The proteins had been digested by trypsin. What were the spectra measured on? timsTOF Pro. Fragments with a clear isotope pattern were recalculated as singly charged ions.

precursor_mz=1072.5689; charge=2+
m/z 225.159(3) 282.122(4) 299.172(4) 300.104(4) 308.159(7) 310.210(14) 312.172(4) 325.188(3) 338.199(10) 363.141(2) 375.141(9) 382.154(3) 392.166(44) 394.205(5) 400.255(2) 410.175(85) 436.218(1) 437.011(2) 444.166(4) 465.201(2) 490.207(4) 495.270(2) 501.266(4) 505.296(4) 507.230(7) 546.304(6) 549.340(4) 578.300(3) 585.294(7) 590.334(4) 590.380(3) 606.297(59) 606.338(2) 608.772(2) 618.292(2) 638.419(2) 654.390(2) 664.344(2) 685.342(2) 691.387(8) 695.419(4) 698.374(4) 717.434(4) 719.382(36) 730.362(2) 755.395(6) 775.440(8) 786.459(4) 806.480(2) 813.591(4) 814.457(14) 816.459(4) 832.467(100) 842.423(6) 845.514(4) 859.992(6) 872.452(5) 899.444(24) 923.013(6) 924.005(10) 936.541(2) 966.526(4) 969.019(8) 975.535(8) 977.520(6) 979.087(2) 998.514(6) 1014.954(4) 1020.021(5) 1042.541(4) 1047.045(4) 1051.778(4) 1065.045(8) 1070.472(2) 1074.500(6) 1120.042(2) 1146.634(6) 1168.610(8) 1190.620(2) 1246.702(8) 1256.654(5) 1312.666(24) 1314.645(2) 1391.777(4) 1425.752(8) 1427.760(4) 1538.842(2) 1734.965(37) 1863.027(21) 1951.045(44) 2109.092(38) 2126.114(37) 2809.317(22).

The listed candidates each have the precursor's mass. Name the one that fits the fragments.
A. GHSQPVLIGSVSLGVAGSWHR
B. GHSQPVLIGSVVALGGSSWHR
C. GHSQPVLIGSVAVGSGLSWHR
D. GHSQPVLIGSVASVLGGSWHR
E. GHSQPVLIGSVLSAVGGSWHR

Candidate C, GHSQPVLIGSVAVGSGLSWHR. Matched b and y ion counts: 15 for A, 16 for B, 21 for C, 17 for D and 15 for E.

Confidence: 95%
Fragment annotation:
y2: 312.172
y4: 585.294
y5: 698.374
y6: 755.395
y7: 842.423
y8: 899.444
y9: 998.514
y11: 1168.610
y13: 1312.666
y14: 1425.752
y15: 1538.842
y17: 1734.965
y18: 1863.027
y19++: 975.535
b3: 282.122
b4: 410.175
b5: 507.230
b6: 606.297
b7: 719.382
b8: 832.467
b12: 1146.634
y18-H2O++: 923.013
y19-H2O++: 966.526
b4-H2O: 392.166
b5-NH3: 490.207
b8-H2O: 814.457
b9-NH3: 872.452
a6: 578.300
a7: 691.387
int PVL: 310.210
int QPV: 325.188